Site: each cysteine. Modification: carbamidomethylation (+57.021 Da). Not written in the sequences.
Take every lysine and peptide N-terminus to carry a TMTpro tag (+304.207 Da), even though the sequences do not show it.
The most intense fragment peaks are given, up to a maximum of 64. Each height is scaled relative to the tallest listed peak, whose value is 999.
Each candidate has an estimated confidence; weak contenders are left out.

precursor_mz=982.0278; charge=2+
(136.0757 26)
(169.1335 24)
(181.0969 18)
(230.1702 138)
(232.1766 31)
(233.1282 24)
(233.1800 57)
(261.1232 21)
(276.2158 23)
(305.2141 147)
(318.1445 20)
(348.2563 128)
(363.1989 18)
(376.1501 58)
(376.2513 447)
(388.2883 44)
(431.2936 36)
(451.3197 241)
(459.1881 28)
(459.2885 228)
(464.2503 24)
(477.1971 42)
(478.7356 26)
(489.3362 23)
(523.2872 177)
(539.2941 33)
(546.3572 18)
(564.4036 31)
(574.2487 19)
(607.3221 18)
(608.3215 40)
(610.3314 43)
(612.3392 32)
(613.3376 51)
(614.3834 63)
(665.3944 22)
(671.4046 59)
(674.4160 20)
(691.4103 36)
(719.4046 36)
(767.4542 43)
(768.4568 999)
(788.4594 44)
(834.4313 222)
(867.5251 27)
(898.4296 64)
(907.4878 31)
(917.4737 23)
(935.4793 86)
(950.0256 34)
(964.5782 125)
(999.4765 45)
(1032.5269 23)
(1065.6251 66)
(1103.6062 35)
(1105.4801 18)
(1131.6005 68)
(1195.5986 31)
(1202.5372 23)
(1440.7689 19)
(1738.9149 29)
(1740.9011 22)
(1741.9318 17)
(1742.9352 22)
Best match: AM(+15.99)PYDTPVPGYK (prob. 99%)
Mods: oxidation on M2
Elemental formula: C78[13C]14H141N15[15N]4O25S
Theoretical neutral mass: 1962.0418 Da
Precursor error: -0.4 ppm
Matched intensity: 76%
Bonds covered: 9 of 11
Source protein: Glycogen phosphorylase, brain form (PYGB, P11216)
Protein positions: 224-235
Organism: Homo sapiens
Measured neutral mass: 1962.041 Da
Specificity: one end was not made by the enzyme
Order taken from the database: P3-D5
Annotation: 136.0757 = immonium Y | 233.1282 = int PY-CO | 261.1232 = int PY | 305.2141 = whole tag | 318.1445 = int PGY | 348.2563 = a1 | 376.1501 = int PYD | 376.2513 = b1 | 451.3197 = y1 | 459.2885 = b2-CH4SO | 477.1971 = int PYDT | 523.2872 = b2 | 574.2487 = int PYDTP | 614.3834 = y2 | 671.4046 = y3 | 719.4046 = b4-CH4SO | 768.4568 = y4 | 834.4313 = b5-CH4SO | 867.5251 = y5 | 898.4296 = b5 | 935.4793 = b6-CH4SO | 950.0256 = prec-CH4SO++ | 964.5782 = y6 | 999.4765 = b6 | 1032.5269 = b7-CH4SO | 1065.6251 = y7 | 1131.6005 = b8-CH4SO | 1195.5986 = b8 | 1440.7689 = y10

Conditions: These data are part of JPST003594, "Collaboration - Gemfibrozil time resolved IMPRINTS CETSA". The sample comes from Homo sapiens. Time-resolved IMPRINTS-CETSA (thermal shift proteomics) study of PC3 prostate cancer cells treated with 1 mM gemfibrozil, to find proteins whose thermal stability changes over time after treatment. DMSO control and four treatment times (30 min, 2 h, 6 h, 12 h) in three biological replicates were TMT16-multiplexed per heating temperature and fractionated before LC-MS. The sample: strain: PC3; fraction: 12. Proteolysis was carried out with trypsin. The instrument was Q Exactive, and the fragmentation method was HCD.